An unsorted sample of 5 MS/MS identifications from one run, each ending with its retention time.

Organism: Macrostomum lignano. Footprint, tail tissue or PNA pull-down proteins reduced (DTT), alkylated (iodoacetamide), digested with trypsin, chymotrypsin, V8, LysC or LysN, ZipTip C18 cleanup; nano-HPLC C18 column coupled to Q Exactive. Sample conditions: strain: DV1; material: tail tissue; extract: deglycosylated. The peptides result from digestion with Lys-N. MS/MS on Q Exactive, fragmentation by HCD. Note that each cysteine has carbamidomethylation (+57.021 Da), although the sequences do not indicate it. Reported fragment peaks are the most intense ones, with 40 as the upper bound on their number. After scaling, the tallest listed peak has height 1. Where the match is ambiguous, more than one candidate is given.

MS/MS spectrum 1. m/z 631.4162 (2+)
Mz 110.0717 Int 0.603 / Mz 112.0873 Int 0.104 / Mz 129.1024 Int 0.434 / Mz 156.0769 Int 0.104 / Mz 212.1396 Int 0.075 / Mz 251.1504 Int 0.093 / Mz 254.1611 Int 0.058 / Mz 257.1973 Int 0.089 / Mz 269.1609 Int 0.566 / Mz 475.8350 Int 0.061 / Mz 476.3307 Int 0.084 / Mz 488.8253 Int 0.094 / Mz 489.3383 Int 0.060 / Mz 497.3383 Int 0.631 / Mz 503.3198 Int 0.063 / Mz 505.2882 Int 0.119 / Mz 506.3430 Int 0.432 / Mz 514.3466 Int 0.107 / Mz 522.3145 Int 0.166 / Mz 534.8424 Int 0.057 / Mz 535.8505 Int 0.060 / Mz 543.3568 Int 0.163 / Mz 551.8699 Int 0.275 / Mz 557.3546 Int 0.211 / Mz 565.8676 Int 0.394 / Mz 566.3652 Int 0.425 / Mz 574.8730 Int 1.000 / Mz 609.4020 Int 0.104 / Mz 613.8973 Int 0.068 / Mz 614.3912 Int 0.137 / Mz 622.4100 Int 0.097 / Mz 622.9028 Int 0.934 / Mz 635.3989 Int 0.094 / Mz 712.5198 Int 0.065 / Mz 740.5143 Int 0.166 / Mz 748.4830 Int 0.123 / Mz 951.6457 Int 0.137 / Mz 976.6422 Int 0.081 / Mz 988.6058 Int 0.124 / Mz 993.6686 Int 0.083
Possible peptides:
  KKTRIIPRHL (prob. 99%)
Peak identities:
Mz 110.0717 Int 0.603 = immonium H / Mz 112.0873 Int 0.104 = immonium R-17 / Mz 129.1024 Int 0.434 = unassigned / Mz 156.0769 Int 0.104 = unassigned / Mz 212.1396 Int 0.075 = unassigned / Mz 251.1504 Int 0.093 = y2-18 / Mz 254.1611 Int 0.058 = internal PR / Mz 257.1973 Int 0.089 = b2 / Mz 269.1609 Int 0.566 = y2 / Mz 475.8350 Int 0.061 = unassigned / Mz 476.3307 Int 0.084 = unassigned / Mz 488.8253 Int 0.094 = b8-17^2+ / Mz 489.3383 Int 0.060 = unassigned / Mz 497.3383 Int 0.631 = b8^2+ / Mz 503.3198 Int 0.063 = y8^2+ / Mz 505.2882 Int 0.119 = y4-17 / Mz 506.3430 Int 0.432 = unassigned / Mz 514.3466 Int 0.107 = b4 / Mz 522.3145 Int 0.166 = y4 / Mz 534.8424 Int 0.057 = unassigned / Mz 535.8505 Int 0.060 = unassigned / Mz 543.3568 Int 0.163 = unassigned / Mz 551.8699 Int 0.275 = unassigned / Mz 557.3546 Int 0.211 = b9-17^2+ / Mz 565.8676 Int 0.394 = b9^2+ / Mz 566.3652 Int 0.425 = b9^2+ M+1 / Mz 574.8730 Int 1.000 = unassigned / Mz 609.4020 Int 0.104 = unassigned / Mz 613.8973 Int 0.068 = unassigned / Mz 614.3912 Int 0.137 = unassigned / Mz 622.4100 Int 0.097 = prec-18^2+ / Mz 622.9028 Int 0.934 = prec-17^2+ / Mz 635.3989 Int 0.094 = y5 / Mz 712.5198 Int 0.065 = a6 / Mz 740.5143 Int 0.166 = b6 / Mz 748.4830 Int 0.123 = y6 / Mz 951.6457 Int 0.137 = unassigned / Mz 976.6422 Int 0.081 = b8-17 / Mz 988.6058 Int 0.124 = y8-17 / Mz 993.6686 Int 0.083 = b8
Elution time: 15.4 minutes

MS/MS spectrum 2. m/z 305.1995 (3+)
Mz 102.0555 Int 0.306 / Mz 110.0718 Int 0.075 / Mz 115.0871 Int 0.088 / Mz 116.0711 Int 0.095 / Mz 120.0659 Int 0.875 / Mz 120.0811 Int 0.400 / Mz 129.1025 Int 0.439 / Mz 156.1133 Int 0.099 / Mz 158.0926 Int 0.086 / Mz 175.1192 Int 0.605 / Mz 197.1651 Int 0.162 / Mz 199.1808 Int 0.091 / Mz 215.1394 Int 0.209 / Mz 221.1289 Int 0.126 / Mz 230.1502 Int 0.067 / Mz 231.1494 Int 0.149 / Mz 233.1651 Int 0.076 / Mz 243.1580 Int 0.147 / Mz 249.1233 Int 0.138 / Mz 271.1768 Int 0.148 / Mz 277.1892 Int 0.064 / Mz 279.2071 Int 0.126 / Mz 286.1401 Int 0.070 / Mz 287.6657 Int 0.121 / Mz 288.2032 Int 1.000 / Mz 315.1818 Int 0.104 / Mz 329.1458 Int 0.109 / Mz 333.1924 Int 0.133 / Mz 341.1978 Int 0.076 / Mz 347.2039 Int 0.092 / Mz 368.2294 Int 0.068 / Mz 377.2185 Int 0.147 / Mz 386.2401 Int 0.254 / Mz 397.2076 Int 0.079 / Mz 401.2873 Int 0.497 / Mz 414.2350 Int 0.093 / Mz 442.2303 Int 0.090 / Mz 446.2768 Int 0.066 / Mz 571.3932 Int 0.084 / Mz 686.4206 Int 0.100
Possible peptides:
  VKDGLIIR (prob. 98%)
Peak identities:
Mz 102.0555 Int 0.306 = unassigned / Mz 110.0718 Int 0.075 = unassigned / Mz 115.0871 Int 0.088 = unassigned / Mz 116.0711 Int 0.095 = unassigned / Mz 120.0659 Int 0.875 = unassigned / Mz 120.0811 Int 0.400 = unassigned / Mz 129.1025 Int 0.439 = unassigned / Mz 156.1133 Int 0.099 = unassigned / Mz 158.0926 Int 0.086 = y1-17 / Mz 175.1192 Int 0.605 = y1 / Mz 197.1651 Int 0.162 = unassigned / Mz 199.1808 Int 0.091 = unassigned / Mz 215.1394 Int 0.209 = unassigned / Mz 221.1289 Int 0.126 = unassigned / Mz 230.1502 Int 0.067 = unassigned / Mz 231.1494 Int 0.149 = unassigned / Mz 233.1651 Int 0.076 = unassigned / Mz 243.1580 Int 0.147 = unassigned / Mz 249.1233 Int 0.138 = unassigned / Mz 271.1768 Int 0.148 = y2-17 / Mz 277.1892 Int 0.064 = unassigned / Mz 279.2071 Int 0.126 = unassigned / Mz 286.1401 Int 0.070 = internal DGL / Mz 287.6657 Int 0.121 = unassigned / Mz 288.2032 Int 1.000 = y2 / Mz 315.1818 Int 0.104 = unassigned / Mz 329.1458 Int 0.109 = unassigned / Mz 333.1924 Int 0.133 = unassigned / Mz 341.1978 Int 0.076 = unassigned / Mz 347.2039 Int 0.092 = unassigned / Mz 368.2294 Int 0.068 = unassigned / Mz 377.2185 Int 0.147 = unassigned / Mz 386.2401 Int 0.254 = unassigned / Mz 397.2076 Int 0.079 = unassigned / Mz 401.2873 Int 0.497 = y3 / Mz 414.2350 Int 0.093 = internal KDGL / Mz 442.2303 Int 0.090 = unassigned / Mz 446.2768 Int 0.066 = unassigned / Mz 571.3932 Int 0.084 = y5 / Mz 686.4206 Int 0.100 = y6
Elution time: 25.8 minutes

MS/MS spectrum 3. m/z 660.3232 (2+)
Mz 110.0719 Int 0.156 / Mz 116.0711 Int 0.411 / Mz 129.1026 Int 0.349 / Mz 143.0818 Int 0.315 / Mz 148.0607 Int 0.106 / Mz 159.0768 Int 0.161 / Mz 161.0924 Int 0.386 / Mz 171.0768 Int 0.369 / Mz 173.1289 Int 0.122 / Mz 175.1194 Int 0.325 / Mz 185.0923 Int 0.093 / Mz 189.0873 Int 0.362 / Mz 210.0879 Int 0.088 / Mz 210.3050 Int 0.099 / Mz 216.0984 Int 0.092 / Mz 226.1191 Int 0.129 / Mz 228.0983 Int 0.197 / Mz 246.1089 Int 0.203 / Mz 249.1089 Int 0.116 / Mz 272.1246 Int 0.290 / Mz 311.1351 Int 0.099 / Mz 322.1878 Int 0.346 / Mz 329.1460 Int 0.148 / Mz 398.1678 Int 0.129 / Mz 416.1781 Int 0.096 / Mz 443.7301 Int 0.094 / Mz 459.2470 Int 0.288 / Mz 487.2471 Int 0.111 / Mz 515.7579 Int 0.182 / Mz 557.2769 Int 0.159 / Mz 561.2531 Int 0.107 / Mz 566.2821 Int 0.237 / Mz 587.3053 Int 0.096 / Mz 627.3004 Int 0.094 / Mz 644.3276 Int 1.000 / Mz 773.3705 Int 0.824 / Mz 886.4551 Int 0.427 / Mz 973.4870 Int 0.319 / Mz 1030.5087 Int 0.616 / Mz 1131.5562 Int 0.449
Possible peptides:
  STTGSLEGQHFR (prob. 99%)
Peak identities:
Mz 110.0719 Int 0.156 = immonium H / Mz 116.0711 Int 0.411 = unassigned / Mz 129.1026 Int 0.349 = unassigned / Mz 143.0818 Int 0.315 = unassigned / Mz 148.0607 Int 0.106 = unassigned / Mz 159.0768 Int 0.161 = internal TG / Mz 161.0924 Int 0.386 = a2 / Mz 171.0768 Int 0.369 = b2-18 / Mz 173.1289 Int 0.122 = unassigned / Mz 175.1194 Int 0.325 = y1 / Mz 185.0923 Int 0.093 = unassigned / Mz 189.0873 Int 0.362 = b2 / Mz 210.0879 Int 0.088 = unassigned / Mz 210.3050 Int 0.099 = unassigned / Mz 216.0984 Int 0.092 = unassigned / Mz 226.1191 Int 0.129 = unassigned / Mz 228.0983 Int 0.197 = internal TGS-18 / Mz 246.1089 Int 0.203 = internal TGS / Mz 249.1089 Int 0.116 = unassigned / Mz 272.1246 Int 0.290 = b3-18 / Mz 311.1351 Int 0.099 = unassigned / Mz 322.1878 Int 0.346 = y2 / Mz 329.1460 Int 0.148 = b4-18 / Mz 398.1678 Int 0.129 = unassigned / Mz 416.1781 Int 0.096 = b5-18 / Mz 443.7301 Int 0.094 = y7^2+ / Mz 459.2470 Int 0.288 = y3 / Mz 487.2471 Int 0.111 = y8^2+ / Mz 515.7579 Int 0.182 = y9^2+ / Mz 557.2769 Int 0.159 = y10-18^2+ / Mz 561.2531 Int 0.107 = unassigned / Mz 566.2821 Int 0.237 = y10^2+ / Mz 587.3053 Int 0.096 = y4 / Mz 627.3004 Int 0.094 = y5-17 / Mz 644.3276 Int 1.000 = y5 / Mz 773.3705 Int 0.824 = y6 / Mz 886.4551 Int 0.427 = y7 / Mz 973.4870 Int 0.319 = y8 / Mz 1030.5087 Int 0.616 = y9 / Mz 1131.5562 Int 0.449 = y10
Elution time: 23.0 minutes

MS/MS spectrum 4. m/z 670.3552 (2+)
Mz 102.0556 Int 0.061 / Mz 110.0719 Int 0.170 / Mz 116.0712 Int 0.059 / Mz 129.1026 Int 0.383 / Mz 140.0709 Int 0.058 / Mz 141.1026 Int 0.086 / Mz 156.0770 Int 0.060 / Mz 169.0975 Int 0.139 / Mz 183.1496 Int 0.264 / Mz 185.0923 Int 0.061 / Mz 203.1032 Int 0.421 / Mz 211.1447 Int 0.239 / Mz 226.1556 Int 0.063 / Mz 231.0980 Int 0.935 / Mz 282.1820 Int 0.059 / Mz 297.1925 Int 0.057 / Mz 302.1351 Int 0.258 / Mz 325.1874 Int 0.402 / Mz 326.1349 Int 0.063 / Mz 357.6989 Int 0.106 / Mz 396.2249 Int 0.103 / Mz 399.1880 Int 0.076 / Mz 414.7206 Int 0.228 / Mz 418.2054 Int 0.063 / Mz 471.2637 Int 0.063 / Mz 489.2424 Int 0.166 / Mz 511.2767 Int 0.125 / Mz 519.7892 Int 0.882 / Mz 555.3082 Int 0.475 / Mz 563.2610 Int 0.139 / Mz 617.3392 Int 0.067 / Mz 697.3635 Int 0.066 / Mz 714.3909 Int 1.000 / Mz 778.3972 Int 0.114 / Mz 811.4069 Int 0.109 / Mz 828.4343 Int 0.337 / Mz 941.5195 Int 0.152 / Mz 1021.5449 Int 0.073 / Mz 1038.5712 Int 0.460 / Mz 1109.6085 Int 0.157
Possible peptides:
  TEAPLNPKANRE (prob. 99%)
Peak identities:
Mz 102.0556 Int 0.061 = immonium E / Mz 110.0719 Int 0.170 = unassigned / Mz 116.0712 Int 0.059 = unassigned / Mz 129.1026 Int 0.383 = unassigned / Mz 140.0709 Int 0.058 = unassigned / Mz 141.1026 Int 0.086 = internal AP-28 / Mz 156.0770 Int 0.060 = unassigned / Mz 169.0975 Int 0.139 = internal AP / Mz 183.1496 Int 0.264 = internal PL-28 / Mz 185.0923 Int 0.061 = unassigned / Mz 203.1032 Int 0.421 = a2 / Mz 211.1447 Int 0.239 = internal PL / Mz 226.1556 Int 0.063 = internal PK / Mz 231.0980 Int 0.935 = b2 / Mz 282.1820 Int 0.059 = internal APL / Mz 297.1925 Int 0.057 = internal PKA / Mz 302.1351 Int 0.258 = b3 / Mz 325.1874 Int 0.402 = internal PLN / Mz 326.1349 Int 0.063 = unassigned / Mz 357.6989 Int 0.106 = y6^2+ / Mz 396.2249 Int 0.103 = internal APLN / Mz 399.1880 Int 0.076 = b4 / Mz 414.7206 Int 0.228 = y7^2+ / Mz 418.2054 Int 0.063 = y3 / Mz 471.2637 Int 0.063 = y8^2+ / Mz 489.2424 Int 0.166 = y4 / Mz 511.2767 Int 0.125 = y9-17^2+ / Mz 519.7892 Int 0.882 = y9^2+ / Mz 555.3082 Int 0.475 = y10^2+ / Mz 563.2610 Int 0.139 = unassigned / Mz 617.3392 Int 0.067 = y5 / Mz 697.3635 Int 0.066 = y6-17 / Mz 714.3909 Int 1.000 = y6 / Mz 778.3972 Int 0.114 = unassigned / Mz 811.4069 Int 0.109 = y7-17 / Mz 828.4343 Int 0.337 = y7 / Mz 941.5195 Int 0.152 = y8 / Mz 1021.5449 Int 0.073 = y9-17 / Mz 1038.5712 Int 0.460 = y9 / Mz 1109.6085 Int 0.157 = y10
Elution time: 18.5 minutes

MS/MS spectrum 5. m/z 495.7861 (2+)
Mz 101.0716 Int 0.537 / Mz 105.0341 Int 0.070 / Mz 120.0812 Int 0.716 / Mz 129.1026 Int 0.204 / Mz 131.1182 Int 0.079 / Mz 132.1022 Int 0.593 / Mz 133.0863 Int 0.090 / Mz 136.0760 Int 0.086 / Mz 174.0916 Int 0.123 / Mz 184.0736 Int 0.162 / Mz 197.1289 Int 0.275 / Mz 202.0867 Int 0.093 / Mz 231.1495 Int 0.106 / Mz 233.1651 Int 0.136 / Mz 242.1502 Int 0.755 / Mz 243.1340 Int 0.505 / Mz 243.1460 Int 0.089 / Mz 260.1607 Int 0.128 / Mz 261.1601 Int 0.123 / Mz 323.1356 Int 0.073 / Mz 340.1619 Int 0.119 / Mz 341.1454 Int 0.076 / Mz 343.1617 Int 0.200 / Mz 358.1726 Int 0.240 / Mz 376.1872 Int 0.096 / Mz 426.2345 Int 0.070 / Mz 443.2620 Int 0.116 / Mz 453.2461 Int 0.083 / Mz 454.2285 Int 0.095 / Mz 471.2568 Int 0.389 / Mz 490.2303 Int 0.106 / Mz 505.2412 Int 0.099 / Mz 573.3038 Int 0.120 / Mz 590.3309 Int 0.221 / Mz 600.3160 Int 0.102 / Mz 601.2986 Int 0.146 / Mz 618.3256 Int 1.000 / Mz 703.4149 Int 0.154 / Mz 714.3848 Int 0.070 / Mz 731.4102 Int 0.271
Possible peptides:
  KNDIFLQL (prob. 99%)
Peak identities:
Mz 101.0716 Int 0.537 = immonium Q / Mz 105.0341 Int 0.070 = unassigned / Mz 120.0812 Int 0.716 = immonium F / Mz 129.1026 Int 0.204 = unassigned / Mz 131.1182 Int 0.079 = unassigned / Mz 132.1022 Int 0.593 = y1 / Mz 133.0863 Int 0.090 = unassigned / Mz 136.0760 Int 0.086 = unassigned / Mz 174.0916 Int 0.123 = unassigned / Mz 184.0736 Int 0.162 = unassigned / Mz 197.1289 Int 0.275 = unassigned / Mz 202.0867 Int 0.093 = unassigned / Mz 231.1495 Int 0.106 = unassigned / Mz 233.1651 Int 0.136 = internal IF-28 / Mz 242.1502 Int 0.755 = y2-18 / Mz 243.1340 Int 0.505 = y2-17 / Mz 243.1460 Int 0.089 = b2 / Mz 260.1607 Int 0.128 = y2 / Mz 261.1601 Int 0.123 = internal IF / Mz 323.1356 Int 0.073 = unassigned / Mz 340.1619 Int 0.119 = b3-18 / Mz 341.1454 Int 0.076 = b3-17 / Mz 343.1617 Int 0.200 = internal NDI / Mz 358.1726 Int 0.240 = b3 / Mz 376.1872 Int 0.096 = internal DIF / Mz 426.2345 Int 0.070 = unassigned / Mz 443.2620 Int 0.116 = a4 / Mz 453.2461 Int 0.083 = b4-18 / Mz 454.2285 Int 0.095 = b4-17 / Mz 471.2568 Int 0.389 = b4 / Mz 490.2303 Int 0.106 = internal NDIF / Mz 505.2412 Int 0.099 = unassigned / Mz 573.3038 Int 0.120 = unassigned / Mz 590.3309 Int 0.221 = a5 / Mz 600.3160 Int 0.102 = b5-18 / Mz 601.2986 Int 0.146 = b5-17 / Mz 618.3256 Int 1.000 = b5 / Mz 703.4149 Int 0.154 = a6 / Mz 714.3848 Int 0.070 = b6-17 / Mz 731.4102 Int 0.271 = b6
Elution time: 48.0 minutes